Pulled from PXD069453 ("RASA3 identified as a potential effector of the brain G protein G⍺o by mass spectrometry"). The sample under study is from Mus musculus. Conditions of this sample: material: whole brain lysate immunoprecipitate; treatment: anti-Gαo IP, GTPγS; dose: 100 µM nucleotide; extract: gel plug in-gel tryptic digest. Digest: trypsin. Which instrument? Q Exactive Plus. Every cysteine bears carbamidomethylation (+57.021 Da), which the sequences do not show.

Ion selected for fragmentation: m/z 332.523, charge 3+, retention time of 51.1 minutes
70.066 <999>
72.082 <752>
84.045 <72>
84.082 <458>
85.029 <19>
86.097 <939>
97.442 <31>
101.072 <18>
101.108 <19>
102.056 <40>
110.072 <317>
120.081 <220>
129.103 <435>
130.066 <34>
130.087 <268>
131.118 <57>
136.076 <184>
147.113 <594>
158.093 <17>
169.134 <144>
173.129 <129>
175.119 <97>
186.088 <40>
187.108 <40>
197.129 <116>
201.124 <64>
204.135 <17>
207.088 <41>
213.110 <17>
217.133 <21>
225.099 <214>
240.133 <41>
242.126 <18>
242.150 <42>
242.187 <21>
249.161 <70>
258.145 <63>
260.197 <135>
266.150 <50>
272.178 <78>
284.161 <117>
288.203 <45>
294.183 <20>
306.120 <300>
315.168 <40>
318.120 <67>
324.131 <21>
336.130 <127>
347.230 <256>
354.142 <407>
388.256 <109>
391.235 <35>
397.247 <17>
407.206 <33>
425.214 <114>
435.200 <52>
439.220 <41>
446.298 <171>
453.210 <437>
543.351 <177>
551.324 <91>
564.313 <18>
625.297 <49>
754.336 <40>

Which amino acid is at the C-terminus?
Lysine [K].

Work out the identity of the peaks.
  147.113 y1 +K
  260.197 y2 +L
  347.230 y3 +S
  446.298 y4 +V
  543.351 y5 +P
  272.178 y5 2+
  225.099 b2 +HS
  354.142 b3 +E
  453.210 b4 +V
  129.103 y1-H2O
  130.087 y1-NH3
  242.187 y2-H2O
  207.088 b2-H2O
  336.130 b3-H2O
  435.200 b4-H2O
  425.214 a4
  169.134 VP-CO internal
  173.129 SL-CO internal
  187.108 VS internal
  197.129 VP internal
  201.124 SL internal
  266.150 PVS-H2O internal
  284.161 PVS internal
  397.247 PVSL internal
  70.066 imm(P)
  72.082 imm(V)
  84.045 imm(E-H2O)
  84.082 imm(K-NH3)
  86.097 imm(L/I)
  101.108 imm(K)
  102.056 imm(E)
  110.072 imm(H)

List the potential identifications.
HSEVPVSLK (99%)

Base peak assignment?
The ion observed at m/z 70.066 is imm(P). It represents the immonium ion of proline.

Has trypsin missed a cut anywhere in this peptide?
Zero missed sites.

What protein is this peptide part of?
Spectrin beta chain, non-erythrocytic 1 (Sptbn1, Q62261), residues 2249 to 2257.